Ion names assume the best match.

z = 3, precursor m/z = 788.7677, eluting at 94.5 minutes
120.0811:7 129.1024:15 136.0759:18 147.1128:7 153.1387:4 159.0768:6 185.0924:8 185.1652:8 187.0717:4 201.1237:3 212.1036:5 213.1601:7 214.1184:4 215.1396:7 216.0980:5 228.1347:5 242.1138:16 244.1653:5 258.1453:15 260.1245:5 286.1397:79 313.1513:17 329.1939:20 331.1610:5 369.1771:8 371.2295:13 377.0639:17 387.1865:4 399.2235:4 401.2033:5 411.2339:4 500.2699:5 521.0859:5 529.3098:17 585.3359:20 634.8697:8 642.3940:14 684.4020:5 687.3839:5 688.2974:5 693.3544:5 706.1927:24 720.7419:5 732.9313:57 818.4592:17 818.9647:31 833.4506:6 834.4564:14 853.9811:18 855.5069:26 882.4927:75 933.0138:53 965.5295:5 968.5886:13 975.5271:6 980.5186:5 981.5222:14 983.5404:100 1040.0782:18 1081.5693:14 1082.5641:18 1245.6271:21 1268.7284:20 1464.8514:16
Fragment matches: [(159.0768, "a2"), (185.1652, "int. VL-CO"), (187.0717, "b2"), (201.1237, "int. TV"), (212.1036, "int. NP"), (213.1601, "int. VL"), (214.1184, "int. NV"), (215.1396, "int. LT"), (228.1347, "int. LN"), (242.1138, "int. TTG-H2O"), (258.1453, "a3"), (260.1245, "int. TTG"), (286.1397, "b3"), (329.1939, "y3"), (331.1610, "int. TTGA"), (369.1771, "int. PVGD"), (371.2295, "a4"), (399.2235, "b4"), (411.2339, "y4-NH3"), (500.2699, "b5"), (529.3098, "y5"), (634.8697, "y12^2+"), (642.3940, "y6"), (684.4020, "y13^2+"), (732.9313, "y14^2+"), (818.4592, "y16^2+"), (818.9647, "y16^2+ isotope"), (853.9811, "y17^2+"), (855.5069, "y8"), (882.4927, "y18^2+"), (933.0138, "y19^2+"), (968.5886, "y9"), (983.5404, "y20^2+"), (1040.0782, "y21^2+"), (1268.7284, "y12"), (1464.8514, "y14")]
First choice: ADVLTTGAGNPVGDKLNVITVGPR - very high
PTMs: none | Mass error: +0.2 ppm | Bonds covered: 15 of 23 | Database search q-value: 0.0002 | From protein: Catalase (CAT, P04040) | Order not fixed by the main ion series: A1-D2, G9-N10, G13-K15, N17-V18, T20-V21, G22-R24

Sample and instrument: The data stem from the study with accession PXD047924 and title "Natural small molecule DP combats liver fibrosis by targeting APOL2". Sample source (organism): Homo sapiens. Experimental condition: strain: LX-2; material: hepatic stellate cell lysate (in vitro labeling); comparison: 20 µM DP-PT probe versus 20 µM DP-PT probe plus 100 µM DP. Cleavage enzyme: trypsin. MS/MS on Q Exactive, fragmentation by HCD.